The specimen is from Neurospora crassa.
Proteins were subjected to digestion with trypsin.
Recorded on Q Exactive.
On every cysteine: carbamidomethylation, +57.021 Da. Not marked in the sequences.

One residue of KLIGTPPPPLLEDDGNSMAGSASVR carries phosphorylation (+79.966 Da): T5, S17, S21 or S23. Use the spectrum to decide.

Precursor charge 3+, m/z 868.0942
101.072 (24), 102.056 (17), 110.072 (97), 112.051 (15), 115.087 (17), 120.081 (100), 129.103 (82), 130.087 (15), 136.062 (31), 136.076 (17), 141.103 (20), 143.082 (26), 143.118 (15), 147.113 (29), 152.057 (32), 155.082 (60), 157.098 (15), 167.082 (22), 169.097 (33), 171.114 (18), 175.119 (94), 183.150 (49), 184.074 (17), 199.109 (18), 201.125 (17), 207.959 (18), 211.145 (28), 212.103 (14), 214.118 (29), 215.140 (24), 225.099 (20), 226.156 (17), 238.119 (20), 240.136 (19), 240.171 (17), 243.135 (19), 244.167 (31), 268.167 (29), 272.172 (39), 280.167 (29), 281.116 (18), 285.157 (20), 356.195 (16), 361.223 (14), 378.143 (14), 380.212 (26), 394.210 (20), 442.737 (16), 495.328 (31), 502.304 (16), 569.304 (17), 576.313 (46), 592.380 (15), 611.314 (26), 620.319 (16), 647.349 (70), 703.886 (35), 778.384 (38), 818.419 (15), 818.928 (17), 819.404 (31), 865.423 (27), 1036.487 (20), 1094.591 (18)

b7++ at 394.210, y9 at 865.423 and y11 at 1036.487 will fit T5 but will not fit S17. On the basis of y6 at 576.313, y7 at 647.349 and y8 at 778.384, the site that fits is T5, not S21. Putting the modification on T5 matches y6 at 576.313, y7 at 647.349 and y8 at 778.384; putting it on S23 does not. KLIGT[+79.9663]PPPPLLEDDGNSMAGSASVR, modified at T5.

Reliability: 0.99
Assignments: y1 at 175.119; y3 at 361.223; y6 at 576.313; y7 at 647.349; y8 at 778.384; y9 at 865.423; y11 at 1036.487; b7++ at 394.210; b8++ at 442.737; b5-H3PO4 at 495.328; b6-H3PO4 at 592.380; internal PPPPL at 502.304; imm E at 102.056